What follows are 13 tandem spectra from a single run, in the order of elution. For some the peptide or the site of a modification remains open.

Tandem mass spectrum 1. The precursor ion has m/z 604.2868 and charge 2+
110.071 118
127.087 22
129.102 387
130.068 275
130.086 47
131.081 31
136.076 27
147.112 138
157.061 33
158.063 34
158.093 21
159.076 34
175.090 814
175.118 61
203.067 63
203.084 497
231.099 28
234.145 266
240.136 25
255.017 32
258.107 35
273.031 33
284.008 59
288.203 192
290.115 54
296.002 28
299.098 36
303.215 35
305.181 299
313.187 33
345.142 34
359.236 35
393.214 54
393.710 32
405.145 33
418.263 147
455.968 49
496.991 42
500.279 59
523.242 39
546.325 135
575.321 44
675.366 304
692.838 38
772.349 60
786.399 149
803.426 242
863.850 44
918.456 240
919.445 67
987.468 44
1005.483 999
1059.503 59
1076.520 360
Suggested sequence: MASDQEQLASK
ID confidence: 99%
What each peak is: 1005.483 y9, 175.090 a2, 203.084 b2, 129.102 y1-H2O, 1076.520 y10, 675.366 y6, 305.181 y3, 234.145 y2, 803.426 y7, 918.456 y8, 786.399 y7-NH3, 418.263 y4, 147.112 y1, 546.325 y5, 203.067 SD internal, 1059.503 y10-NH3, 290.115 b3, 393.214 y7-H2O++, 130.086 y1-NH3, 987.468 y9-H2O, 258.107 QE internal, 159.076 AS internal, 313.187 QLA internal, 405.145 b4, 131.081 AS-CO internal

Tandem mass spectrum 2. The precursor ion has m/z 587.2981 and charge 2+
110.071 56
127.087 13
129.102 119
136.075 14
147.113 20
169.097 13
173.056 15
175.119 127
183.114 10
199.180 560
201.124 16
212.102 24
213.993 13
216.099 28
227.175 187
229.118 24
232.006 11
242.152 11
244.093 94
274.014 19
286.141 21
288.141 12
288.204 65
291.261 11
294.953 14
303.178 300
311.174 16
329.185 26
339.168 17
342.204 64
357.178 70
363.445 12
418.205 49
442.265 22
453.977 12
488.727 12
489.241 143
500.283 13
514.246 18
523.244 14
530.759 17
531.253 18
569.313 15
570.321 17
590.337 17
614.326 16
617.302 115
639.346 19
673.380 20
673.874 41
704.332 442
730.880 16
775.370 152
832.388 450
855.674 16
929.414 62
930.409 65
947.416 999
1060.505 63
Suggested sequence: LLN(deam)GASQADGAR
ID confidence: 99%
What each peak is: 947.416 y10, 199.180 a2, 832.388 y9, 704.332 y7, 303.178 y3, 227.175 b2, 775.370 y8, 489.241 y5, 175.119 y1, 617.302 y6, 244.093 N(deam)GA internal, 357.178 LN(deam)GA internal, 930.409 y10-H2O isotope, 342.204 b3, 1060.505 y11, 929.414 y10-H2O, 418.205 y4, 216.099 SQ internal, 229.118 LN(deam) internal, 286.141 LN(deam)G internal, 530.759 y11++, 201.124 LN(deam)-CO internal, 173.056 N(deam)G internal

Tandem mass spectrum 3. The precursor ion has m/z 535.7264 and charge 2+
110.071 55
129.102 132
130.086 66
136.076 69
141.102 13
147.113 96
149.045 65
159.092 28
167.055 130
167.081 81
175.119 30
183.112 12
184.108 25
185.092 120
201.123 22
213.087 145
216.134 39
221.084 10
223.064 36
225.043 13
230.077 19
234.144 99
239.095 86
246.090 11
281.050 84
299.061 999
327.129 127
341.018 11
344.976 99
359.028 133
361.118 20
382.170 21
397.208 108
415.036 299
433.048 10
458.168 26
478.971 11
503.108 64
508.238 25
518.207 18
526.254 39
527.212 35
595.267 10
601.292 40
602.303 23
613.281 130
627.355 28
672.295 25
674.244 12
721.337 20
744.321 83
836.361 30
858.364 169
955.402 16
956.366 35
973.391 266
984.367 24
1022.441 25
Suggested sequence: PDNMSEYSK
ID confidence: 99%
What each peak is: 973.391 y8, 858.364 y7, 213.087 b2, 129.102 y1-H2O, 613.281 y5, 327.129 b3, 185.092 a2, 397.208 y3, 234.144 y2, 147.113 y1, 744.321 y6, 136.076 imm. Y, 130.086 y1-NH3, 216.134 y2-H2O, 526.254 y4, 527.212 p-NH3++, 956.366 y8-NH3, 458.168 b4, 508.238 y4-H2O, 361.118 DNM internal, 674.244 b6, 595.267 y5-H2O

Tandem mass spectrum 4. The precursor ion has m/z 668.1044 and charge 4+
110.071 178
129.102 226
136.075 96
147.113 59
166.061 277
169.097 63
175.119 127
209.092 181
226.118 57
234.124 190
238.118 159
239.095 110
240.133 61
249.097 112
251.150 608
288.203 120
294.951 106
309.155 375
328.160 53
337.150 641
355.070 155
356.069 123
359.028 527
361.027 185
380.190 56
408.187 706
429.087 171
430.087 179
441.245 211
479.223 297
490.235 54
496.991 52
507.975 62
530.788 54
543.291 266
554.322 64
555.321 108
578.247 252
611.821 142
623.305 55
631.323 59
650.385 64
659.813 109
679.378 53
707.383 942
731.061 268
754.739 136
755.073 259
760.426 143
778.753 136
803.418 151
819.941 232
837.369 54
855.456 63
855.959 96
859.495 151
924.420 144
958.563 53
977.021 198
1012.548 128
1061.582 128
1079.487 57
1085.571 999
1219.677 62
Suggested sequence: (pyro)-QPGAAAAPAGGKAPGQHGGFVVTVKQER
ID confidence: 90%
What each peak is: 707.383 y21+++, 408.187 b5, 337.150 b4, 309.155 a4, 479.223 b6, 731.061 y22+++, 543.291 y4-NH3, 755.073 y23+++ isotope, 819.941 y15++, 209.092 b2, 110.071 imm. H, 238.118 a3, 859.495 y7, 760.426 y6, 754.739 y23+++, 175.119 y1, 855.959 y16++ isotope, 855.456 y16++, 1219.677 y11, 240.133 AAP internal, 226.118 PGA internal, 380.190 a5, 958.563 y8

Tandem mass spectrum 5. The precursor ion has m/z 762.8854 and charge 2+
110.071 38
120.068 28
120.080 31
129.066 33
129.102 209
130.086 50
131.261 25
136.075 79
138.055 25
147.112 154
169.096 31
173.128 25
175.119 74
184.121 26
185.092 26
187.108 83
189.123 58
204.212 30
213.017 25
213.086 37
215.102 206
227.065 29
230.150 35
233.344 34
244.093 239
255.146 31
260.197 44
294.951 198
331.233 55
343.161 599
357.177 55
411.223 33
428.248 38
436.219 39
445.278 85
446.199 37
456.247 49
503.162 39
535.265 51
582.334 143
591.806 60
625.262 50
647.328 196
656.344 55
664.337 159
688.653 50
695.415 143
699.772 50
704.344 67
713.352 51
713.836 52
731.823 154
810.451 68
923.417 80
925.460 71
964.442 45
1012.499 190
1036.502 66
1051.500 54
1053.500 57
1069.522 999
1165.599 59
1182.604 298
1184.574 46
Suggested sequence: VDQLGSDDIHNALK
ID confidence: 99%
What each peak is: 1069.522 y10, 343.161 b3, 1182.604 y11, 244.093 DQ internal, 129.102 y1-H2O, 215.102 b2, 647.328 y12-NH3++, 1012.499 y9, 147.112 y1, 582.334 y5, 695.415 y6, 445.278 y4, 187.108 a2, 925.460 y8, 810.451 y7, 704.344 y13-H2O++, 591.806 y11++, 1165.599 y11-NH3, 331.233 y3, 357.177 DQL internal, 1051.500 y10-H2O, 713.352 y13++, 535.265 y10++, 130.086 y1-NH3, 456.247 b4, 260.197 y2, 428.248 y4-NH3, 110.071 imm. H

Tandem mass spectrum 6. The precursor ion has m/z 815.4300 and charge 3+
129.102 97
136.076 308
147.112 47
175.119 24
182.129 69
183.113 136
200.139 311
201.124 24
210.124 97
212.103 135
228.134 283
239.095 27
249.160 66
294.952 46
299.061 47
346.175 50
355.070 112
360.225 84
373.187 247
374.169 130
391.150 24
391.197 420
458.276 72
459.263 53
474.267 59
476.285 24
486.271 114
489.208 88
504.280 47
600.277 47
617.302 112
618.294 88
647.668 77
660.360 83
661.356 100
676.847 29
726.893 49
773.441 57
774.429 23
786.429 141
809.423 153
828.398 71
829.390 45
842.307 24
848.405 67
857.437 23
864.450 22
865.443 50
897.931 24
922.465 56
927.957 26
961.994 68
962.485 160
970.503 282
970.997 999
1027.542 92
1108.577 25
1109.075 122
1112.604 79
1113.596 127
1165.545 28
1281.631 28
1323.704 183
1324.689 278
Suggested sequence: QVYIPNYNKPN(deam)PNQISVNNVK
ID confidence: 30%
Could also be: QVYIPNYNKPNPN(deam)QISVNNVK - 25%; QVYIPNYNKPNPNQ(deam)ISVNNVK - 25%
The site of the modification is ambiguous.
What each peak is for the first candidate: 970.997 y17++, 391.197 b3, 200.139 a2, 136.076 imm. Y, 228.134 b2, 1324.689 y12, 373.187 b3-H2O, 962.485 y17-NH3++, 809.423 p-H2O+++, 183.113 IS-H2O internal, 212.103 PN internal, 374.169 b3-NH3, 1109.075 y19++, 486.271 b4-H2O, 617.302 PNYNK internal, 129.102 y1-H2O, 210.124 b2-H2O, 1027.542 y18++, 489.208 PNYN internal, 360.225 y3, 660.360 y6, 1112.604 y10, 961.994 y17-H2O++, 474.267 y4, 773.441 y7, 922.465 y16++, 865.443 y15++, 726.893 y13++, 504.280 b4, 147.112 y1, 927.957 b16-NH3++, 201.124 IS internal, 476.285 a4

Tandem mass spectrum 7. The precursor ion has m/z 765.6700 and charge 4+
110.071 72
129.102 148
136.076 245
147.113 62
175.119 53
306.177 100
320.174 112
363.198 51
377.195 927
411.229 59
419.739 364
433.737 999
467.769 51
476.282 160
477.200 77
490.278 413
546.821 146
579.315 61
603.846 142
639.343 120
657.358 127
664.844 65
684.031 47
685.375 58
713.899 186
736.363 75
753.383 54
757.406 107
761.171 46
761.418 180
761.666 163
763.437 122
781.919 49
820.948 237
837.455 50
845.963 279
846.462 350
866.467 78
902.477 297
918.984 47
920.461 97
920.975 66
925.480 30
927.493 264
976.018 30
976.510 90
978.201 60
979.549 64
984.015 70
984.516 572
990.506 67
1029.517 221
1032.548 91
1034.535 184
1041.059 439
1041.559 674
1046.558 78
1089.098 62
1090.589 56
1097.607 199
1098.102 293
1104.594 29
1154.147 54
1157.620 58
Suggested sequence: IRMTHNLLLNYGLYRKMEIYRPHK
ID confidence: 90%
What each peak is: 433.737 b7++, 377.195 b6++, 1041.559 y16++ isotope, 984.516 y15++, 1041.059 y16++, 490.278 b8++, 846.462 y13++ isotope, 1098.102 y17++ isotope, 845.963 y13++, 927.493 y14++, 136.076 imm. Y, 1097.607 y17++, 761.418 p-NH3++++, 761.666 p-NH3++++ isotope, 129.102 y1-H2O, 546.821 b9++, 603.846 b10++, 639.343 b5, 320.174 b5++, 1032.548 y16-NH3++, 866.467 b7, 736.363 b6-NH3, 110.071 imm. H, 979.549 b8, 147.113 y1, 1089.098 y17-NH3++, 685.375 b11++, 1154.147 y18++, 753.383 b6, 837.455 y13-NH3++, 918.984 y14-NH3++, 761.171 p-H2O++++, 925.480 y7-NH3

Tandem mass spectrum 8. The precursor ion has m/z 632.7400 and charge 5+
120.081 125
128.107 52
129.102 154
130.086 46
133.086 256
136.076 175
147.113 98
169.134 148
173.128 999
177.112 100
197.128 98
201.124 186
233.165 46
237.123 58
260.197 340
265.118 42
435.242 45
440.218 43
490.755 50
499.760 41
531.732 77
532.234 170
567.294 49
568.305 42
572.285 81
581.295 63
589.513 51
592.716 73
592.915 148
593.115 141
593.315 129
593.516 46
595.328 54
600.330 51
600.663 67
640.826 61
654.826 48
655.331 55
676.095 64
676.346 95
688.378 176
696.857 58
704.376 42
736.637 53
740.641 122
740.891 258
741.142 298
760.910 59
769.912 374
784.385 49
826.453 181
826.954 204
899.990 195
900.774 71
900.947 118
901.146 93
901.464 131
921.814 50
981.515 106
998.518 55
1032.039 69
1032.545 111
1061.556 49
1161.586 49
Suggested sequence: SIPVNEKDTLTYFIYSVKNDKNKSDLK
ID confidence: 90%
What each peak is: 173.128 a2, 769.912 y13++, 260.197 y2, 826.954 y14++ isotope, 899.990 y15++, 201.124 b2, 826.453 y14++, 688.378 y12++, 136.076 imm. Y, 129.102 y1-H2O, 592.915 y25^5 isotope, 169.134 PV-CO internal, 593.115 y25^5 2nd isotope, 593.315 y25^5 3rd isotope, 120.081 imm. F, 1032.545 y17++ isotope, 981.515 y16++, 147.113 y1, 197.128 PV internal, 592.716 y25^5, 1032.039 y17++, 600.663 y15+++ isotope, 760.910 y13-H2O++, 237.123 TY-CO internal, 595.328 y10++, 600.330 y15+++, 921.814 y23+++, 1061.556 y9, 130.086 y1-NH3, 265.118 TY internal, 568.305 PVNEK internal

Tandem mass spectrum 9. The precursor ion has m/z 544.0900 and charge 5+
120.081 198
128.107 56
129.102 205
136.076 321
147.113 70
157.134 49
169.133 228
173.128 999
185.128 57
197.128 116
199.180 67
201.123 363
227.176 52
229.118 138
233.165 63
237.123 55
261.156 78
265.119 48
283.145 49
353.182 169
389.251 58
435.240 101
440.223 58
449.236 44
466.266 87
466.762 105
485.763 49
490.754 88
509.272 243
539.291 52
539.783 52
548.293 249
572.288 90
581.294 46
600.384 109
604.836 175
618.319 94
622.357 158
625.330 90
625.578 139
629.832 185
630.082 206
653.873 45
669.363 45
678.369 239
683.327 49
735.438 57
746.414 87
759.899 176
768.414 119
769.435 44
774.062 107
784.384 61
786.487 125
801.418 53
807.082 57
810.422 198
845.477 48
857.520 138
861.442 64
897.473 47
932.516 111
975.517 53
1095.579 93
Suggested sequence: SIPVNEKDTLTYFIYSVKNDKNK
ID confidence: 99%
What each peak is: 173.128 a2, 201.123 b2, 136.076 imm. Y, 548.293 y9++, 678.369 y11++, 169.133 PV-CO internal, 129.102 y1-H2O, 810.422 y13++, 120.081 imm. F, 759.899 y12++, 604.836 y10++, 197.128 PV internal, 932.516 y8, 774.062 y19+++, 466.762 y8++, 618.319 y5, 1095.579 y9, 746.414 y6, 261.156 y2, 147.113 y1, 389.251 y3, 807.082 y20+++, 237.123 TY-CO internal, 801.418 y13-H2O++, 539.783 y9-NH3++, 539.291 y9-H2O++, 845.477 y7, 265.119 TY internal, 669.363 y11-H2O++

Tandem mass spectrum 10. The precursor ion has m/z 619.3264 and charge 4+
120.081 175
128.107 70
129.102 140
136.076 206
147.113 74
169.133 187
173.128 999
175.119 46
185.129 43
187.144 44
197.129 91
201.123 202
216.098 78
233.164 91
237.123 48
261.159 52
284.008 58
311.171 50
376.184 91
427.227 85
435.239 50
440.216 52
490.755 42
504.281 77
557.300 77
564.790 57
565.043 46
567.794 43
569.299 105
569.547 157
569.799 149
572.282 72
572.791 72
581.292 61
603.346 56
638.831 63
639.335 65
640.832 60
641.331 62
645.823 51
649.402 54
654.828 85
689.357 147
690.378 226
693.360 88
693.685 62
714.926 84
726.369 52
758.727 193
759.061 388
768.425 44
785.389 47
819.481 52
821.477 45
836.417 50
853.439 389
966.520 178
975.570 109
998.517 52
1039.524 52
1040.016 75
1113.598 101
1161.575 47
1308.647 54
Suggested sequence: SIPVNEKDTLTYFIYSVKNDK
ID confidence: 99%
What each peak is: 173.128 a2, 853.439 y7, 759.061 y19+++ isotope, 690.378 y6, 136.076 imm. Y, 201.123 b2, 758.727 y19+++, 169.133 PV-CO internal, 966.520 y8, 120.081 imm. F, 569.547 y19++++ isotope, 569.799 y19++++ 2nd isotope, 689.357 y11++, 129.102 y1-H2O, 569.299 y19++++, 1113.598 y9, 233.164 FI-CO internal, 376.184 y3, 197.129 PV internal, 693.360 y17+++, 427.227 y7++, 504.281 y4, 557.300 y9++, 147.113 y1, 639.335 y10++ isotope, 638.831 y10++, 603.346 y5, 261.159 FI internal, 440.216 PVNE internal, 726.369 y18+++, 1039.524 y17++, 836.417 y7-NH3, 311.171 PVN internal, 768.425 b7

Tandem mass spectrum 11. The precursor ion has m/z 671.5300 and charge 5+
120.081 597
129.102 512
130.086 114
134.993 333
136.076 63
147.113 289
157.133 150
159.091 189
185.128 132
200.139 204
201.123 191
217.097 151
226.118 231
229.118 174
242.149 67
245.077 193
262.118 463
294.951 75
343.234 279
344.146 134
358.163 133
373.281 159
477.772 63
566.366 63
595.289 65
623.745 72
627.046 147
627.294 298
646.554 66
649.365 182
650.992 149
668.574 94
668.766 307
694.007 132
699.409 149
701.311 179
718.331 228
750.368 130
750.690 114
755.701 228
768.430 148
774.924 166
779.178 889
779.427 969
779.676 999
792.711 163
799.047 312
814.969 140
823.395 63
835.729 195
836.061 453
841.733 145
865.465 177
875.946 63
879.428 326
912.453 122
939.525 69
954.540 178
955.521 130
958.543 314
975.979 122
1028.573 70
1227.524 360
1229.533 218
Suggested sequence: FNIDEVLQEWEAEHGKEETN(deam)GPSNQKPVK
ID confidence: 80%
Could also be: FNIDEVLQEWEAEHGKEETNGPSNQKPVK picked at isotope +1 - 10%
Deamidation and a 13C precursor both add about 1 Da.
What each peak is for the first candidate: 120.081 imm. F, 129.102 y1-H2O, 262.118 b2, 879.428 y23+++, 799.047 y21+++, 147.113 y1, 343.234 y3, 718.331 b6, 159.091 imm. W, 701.311 b6-NH3, 954.540 y9, 650.992 y18+++, 841.733 y22+++, 344.146 DEV internal, 358.163 IDE internal, 694.007 y19+++, 975.979 y18++, 912.453 y24+++, 130.086 y1-NH3, 875.946 y16++, 477.772 y9++

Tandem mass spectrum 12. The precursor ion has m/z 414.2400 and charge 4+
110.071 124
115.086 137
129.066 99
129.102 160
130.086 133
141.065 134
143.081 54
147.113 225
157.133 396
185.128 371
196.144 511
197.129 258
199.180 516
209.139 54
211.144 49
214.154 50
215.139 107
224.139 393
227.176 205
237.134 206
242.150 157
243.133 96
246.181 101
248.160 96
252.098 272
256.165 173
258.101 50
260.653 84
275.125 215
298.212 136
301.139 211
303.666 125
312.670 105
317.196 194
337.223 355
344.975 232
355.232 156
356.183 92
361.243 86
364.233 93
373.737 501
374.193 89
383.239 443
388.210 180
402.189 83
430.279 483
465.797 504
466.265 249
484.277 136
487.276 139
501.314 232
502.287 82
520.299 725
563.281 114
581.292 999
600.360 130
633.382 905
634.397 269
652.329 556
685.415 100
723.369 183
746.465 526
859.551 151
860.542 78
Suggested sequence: (pyro)-QILEDAAALIIHHVK
ID confidence: 99%
What each peak is: 633.382 y5, 520.299 y4, 746.465 y6, 465.797 y8++, 373.737 y6++, 430.279 y7++, 383.239 y3, 197.129 a2, 501.314 y9++, 147.113 y1, 317.196 y5++, 388.210 IHH internal, 256.165 AAL internal, 129.102 y1-H2O, 859.551 y7, 487.276 IHHV internal, 298.212 ALI internal, 130.086 y1-NH3, 110.071 imm. H, 246.181 y2, 364.233 IIH internal, 374.193 HHV internal, 260.653 y4++, 502.287 y4-H2O

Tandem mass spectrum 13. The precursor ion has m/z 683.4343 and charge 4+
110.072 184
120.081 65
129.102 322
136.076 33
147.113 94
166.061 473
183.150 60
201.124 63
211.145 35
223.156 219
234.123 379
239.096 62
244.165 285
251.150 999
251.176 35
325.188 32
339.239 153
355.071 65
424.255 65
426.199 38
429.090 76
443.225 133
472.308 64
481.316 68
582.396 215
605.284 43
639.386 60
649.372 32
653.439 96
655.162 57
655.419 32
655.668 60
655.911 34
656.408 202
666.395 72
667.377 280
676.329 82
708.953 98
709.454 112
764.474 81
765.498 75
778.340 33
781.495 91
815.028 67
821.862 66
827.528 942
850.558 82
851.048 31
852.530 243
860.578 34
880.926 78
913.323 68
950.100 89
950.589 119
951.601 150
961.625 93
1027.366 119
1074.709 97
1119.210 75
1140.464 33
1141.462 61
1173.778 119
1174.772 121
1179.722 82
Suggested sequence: IHPLVRLPLATIVKDLVAQAPLKPK
ID confidence: 90%
What each peak is: 251.150 b2, 827.528 y23+++, 129.102 y1-H2O, 244.165 y2, 852.530 y8, 223.156 a2, 582.396 y5, 110.072 imm. H, 339.239 PLK internal, 951.601 y9, 653.439 y6, 147.113 y1, 781.495 y7, 764.474 y7-NH3, 183.150 PL-CO internal, 655.668 y24++++ 2nd isotope, 655.162 y24++++, 211.145 PL internal, 655.419 y24++++ isotope

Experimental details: Sample source (organism): Homo sapiens. enzyme=trypsin. Fragmentation technique: HCD.